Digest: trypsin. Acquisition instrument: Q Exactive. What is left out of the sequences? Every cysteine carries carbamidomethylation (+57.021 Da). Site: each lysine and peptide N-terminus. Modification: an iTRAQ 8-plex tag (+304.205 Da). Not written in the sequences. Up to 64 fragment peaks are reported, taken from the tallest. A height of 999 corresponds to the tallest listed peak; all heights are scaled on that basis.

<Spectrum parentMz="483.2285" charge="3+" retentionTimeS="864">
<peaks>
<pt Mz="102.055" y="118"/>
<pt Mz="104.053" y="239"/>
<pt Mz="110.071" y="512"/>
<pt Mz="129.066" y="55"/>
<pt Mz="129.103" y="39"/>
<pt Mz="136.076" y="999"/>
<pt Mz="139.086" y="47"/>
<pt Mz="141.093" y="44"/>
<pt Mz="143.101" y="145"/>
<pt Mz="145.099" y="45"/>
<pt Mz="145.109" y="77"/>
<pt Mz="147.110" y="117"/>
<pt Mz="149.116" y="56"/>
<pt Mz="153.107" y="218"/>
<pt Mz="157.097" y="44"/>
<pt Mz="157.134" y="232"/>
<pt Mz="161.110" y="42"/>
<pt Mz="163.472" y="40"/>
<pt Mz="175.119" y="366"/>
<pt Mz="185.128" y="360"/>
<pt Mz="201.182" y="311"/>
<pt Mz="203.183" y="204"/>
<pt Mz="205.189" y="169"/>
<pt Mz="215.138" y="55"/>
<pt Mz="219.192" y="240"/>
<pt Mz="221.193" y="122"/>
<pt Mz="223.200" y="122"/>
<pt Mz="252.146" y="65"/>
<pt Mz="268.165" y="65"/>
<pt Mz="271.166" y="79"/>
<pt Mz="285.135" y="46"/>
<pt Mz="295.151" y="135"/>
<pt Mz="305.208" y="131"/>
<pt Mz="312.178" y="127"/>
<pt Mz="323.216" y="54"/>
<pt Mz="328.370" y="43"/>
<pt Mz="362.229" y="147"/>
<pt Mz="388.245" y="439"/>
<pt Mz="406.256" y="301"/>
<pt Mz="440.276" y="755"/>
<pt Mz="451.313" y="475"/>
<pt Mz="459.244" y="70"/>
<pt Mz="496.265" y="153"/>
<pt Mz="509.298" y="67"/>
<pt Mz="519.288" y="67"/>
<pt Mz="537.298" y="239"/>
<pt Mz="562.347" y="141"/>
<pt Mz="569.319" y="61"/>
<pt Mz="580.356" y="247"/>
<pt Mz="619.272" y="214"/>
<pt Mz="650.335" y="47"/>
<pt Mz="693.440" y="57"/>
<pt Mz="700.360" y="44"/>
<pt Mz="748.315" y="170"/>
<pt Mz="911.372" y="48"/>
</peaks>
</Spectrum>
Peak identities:
175.12,y1 +R
312.18,y2 +H
459.24,y3 +F
619.27,y4 +C
748.32,y5 +E
911.37,y6 +Y
406.26,b1 +T
537.30,b2 +M
700.36,b3 +Y
295.15,y2-NH3
519.29,b2-H2O
509.30,a2
102.06,E immonium
104.05,M immonium
110.07,H immonium
136.08,Y immonium
Candidate: TMYECFHR 0.99
Mods: only the fixed ones
Explained intensity: 39%
Bond coverage: 7 of 7
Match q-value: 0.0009
Protein: Long-chain-fatty-acid--CoA ligase (ACSL1b, A0A142G5I3)
Location: 91-98
Neutral mass: 1446.664 Da
Residues whose order the peaks leave open: none